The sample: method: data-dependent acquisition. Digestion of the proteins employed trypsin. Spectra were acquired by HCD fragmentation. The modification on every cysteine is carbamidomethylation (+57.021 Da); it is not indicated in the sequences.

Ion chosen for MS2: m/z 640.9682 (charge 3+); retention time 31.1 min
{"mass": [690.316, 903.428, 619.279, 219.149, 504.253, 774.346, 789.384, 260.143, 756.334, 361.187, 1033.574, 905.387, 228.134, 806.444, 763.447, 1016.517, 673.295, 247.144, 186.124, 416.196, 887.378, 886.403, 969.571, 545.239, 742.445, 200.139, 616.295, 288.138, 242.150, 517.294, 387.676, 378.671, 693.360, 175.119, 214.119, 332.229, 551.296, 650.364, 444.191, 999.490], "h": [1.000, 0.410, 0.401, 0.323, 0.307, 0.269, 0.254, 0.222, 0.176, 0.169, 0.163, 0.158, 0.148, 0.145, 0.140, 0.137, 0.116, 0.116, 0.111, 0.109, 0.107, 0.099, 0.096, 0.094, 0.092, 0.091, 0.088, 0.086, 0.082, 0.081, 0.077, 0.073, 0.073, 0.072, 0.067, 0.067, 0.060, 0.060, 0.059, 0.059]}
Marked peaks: 175.119 -> y1+ +R, 504.253 -> y5+, 619.279 -> y6+ +D, 690.316 -> y7+ +A, 789.384 -> y8+ +V, 903.428 -> y9+ +N, 1016.517 -> y10+ +L, 288.138 -> b2+ +[Carbamyl]-MI, 416.196 -> b3+ +Q, 545.239 -> b4+ +E, 673.295 -> b5+ +Q, 774.346 -> b6+ +T, 905.387 -> b7+ +M, 886.403 -> y9-NH3+, 999.490 -> y10-NH3+, 616.295 -> y12-NH3++, 756.334 -> b6-H2O+, 887.378 -> b7-H2O+, 260.143 -> a2+, 186.124 -> int NV-CO, 200.139 -> int LN-CO, 214.119 -> int NV, 228.134 -> int LN, 242.150 -> int IQ
Ranking: {"[Carbamyl]-MIQEQTMLNVADNSGAR": 0.70}